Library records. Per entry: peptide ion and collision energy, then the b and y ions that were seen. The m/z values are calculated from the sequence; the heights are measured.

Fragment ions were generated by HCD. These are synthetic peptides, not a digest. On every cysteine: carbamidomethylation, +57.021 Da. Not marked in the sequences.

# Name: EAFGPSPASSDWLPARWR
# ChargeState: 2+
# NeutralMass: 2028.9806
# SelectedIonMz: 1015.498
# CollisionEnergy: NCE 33
m/z (Th),int,label
175.119,34,y1+
201.087,6,b2+
361.198,18,y2+
405.177,4,b4+
589.262,6,b6+
685.389,20,y5+
721.370,12,y12++
757.352,7,b8+
798.473,5,y6+
813.413,18,y14++
841.924,20,y15++
915.458,22,y16++
950.976,29,y17++
984.553,100,y7+
1046.443,18,b11+
$$$$

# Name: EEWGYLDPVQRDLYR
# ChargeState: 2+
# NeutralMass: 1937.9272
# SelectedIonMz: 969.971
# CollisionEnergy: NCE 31
m/z (Th),int,label
175.119,6,y1+
259.092,2,b2+
338.182,1,y2+
445.172,1,b3+
451.266,13,y3+
502.193,2,b4+
523.791,100,y8++
566.293,2,y4+
581.304,1,y9++
637.846,1,y10++
665.257,2,b5+
719.378,1,y11++
747.889,1,y12++
778.341,1,b6+
840.928,9,y13++
893.368,4,b7+
905.450,4,y14++
1046.574,15,y8+
1488.675,5,b12+
1764.823,1,b14+
$$$$

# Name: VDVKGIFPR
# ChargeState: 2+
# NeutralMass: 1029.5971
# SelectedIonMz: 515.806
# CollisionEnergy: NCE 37
m/z (Th),int,label
175.119,5,y1+
215.103,17,b2+
272.172,7,y2+
314.171,1,b3+
359.224,22,y6++
408.758,7,y7++
419.240,10,y3+
442.266,1,b4+
466.272,5,y8++
499.287,1,b5+
532.324,8,y4+
589.346,100,y5+
612.372,1,b6+
717.441,32,y6+
759.440,1,b7+
816.509,9,y7+
931.536,5,y8+
$$$$